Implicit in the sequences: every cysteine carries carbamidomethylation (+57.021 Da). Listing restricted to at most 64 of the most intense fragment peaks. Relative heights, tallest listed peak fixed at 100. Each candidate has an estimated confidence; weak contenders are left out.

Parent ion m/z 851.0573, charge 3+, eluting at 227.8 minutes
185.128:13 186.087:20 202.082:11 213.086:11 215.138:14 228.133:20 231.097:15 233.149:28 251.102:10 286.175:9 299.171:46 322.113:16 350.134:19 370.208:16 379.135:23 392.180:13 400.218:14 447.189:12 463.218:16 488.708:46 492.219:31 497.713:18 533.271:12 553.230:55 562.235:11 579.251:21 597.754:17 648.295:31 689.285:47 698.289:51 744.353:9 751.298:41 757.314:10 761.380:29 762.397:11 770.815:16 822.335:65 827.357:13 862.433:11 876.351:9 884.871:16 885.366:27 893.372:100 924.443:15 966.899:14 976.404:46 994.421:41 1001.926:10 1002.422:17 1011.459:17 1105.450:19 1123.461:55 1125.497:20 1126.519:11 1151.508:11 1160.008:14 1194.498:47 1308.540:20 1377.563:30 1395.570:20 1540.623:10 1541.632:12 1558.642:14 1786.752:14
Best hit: unidentified

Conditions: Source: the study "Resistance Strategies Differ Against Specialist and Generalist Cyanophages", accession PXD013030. Proteolysis was carried out with trypsin. Acquired on Q Exactive with HCD.